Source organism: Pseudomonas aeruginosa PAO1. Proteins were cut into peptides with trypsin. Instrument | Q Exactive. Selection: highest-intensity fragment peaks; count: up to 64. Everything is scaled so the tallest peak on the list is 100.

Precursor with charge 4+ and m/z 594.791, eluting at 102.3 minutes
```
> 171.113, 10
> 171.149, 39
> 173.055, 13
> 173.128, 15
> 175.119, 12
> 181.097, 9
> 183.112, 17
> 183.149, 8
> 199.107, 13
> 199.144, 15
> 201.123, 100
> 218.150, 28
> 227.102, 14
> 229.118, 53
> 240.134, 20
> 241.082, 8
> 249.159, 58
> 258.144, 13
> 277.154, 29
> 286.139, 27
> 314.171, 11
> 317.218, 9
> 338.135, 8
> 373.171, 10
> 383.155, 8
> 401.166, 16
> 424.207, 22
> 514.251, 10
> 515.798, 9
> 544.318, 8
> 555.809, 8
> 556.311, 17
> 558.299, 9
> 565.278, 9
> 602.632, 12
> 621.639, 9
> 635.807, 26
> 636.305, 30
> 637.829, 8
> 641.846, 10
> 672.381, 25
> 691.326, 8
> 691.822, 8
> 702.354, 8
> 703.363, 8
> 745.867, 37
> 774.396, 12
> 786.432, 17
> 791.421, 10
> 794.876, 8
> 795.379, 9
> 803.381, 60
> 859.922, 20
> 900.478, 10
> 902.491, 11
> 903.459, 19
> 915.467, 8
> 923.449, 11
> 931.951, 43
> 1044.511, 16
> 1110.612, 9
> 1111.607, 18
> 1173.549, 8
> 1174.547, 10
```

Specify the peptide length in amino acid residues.
22 residues long.

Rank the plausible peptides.
GDLDLGSLDSEEDKKAQEEVAK
Assignment confidence: 99%

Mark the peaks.
int. LG at 171.113 | b2 at 173.055 | y2-NH3 at 201.123 | y2 at 218.150 | int. DL at 229.118 | a3 at 258.144 | b3 at 286.139 | y3 at 317.218 | a4 at 373.171 | b4-H2O at 383.155 | b4 at 401.166 | b5 at 514.251 | y9^2 at 515.798 | y16^3 at 602.632 | y17^3 at 621.639 | y11^2 at 637.829 | y12^2 at 702.354 | y6 at 703.363 | y13^2 at 745.867 | y7 at 774.396 | y14-NH3^2 at 794.876 | y14-NH3^2 isotope at 795.379 | y14^2 at 803.381 | y15^2 at 859.922 | y8 at 902.491 | y17-NH3^2 at 923.449 | y17^2 at 931.951

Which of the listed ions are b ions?
b2, b3, b4 and b5.

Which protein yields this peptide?
Chaperone protein HtpG (htpG, Q9I3C5), residues 492 to 513.

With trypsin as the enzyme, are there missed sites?
Yes, 2: after K14 and K15.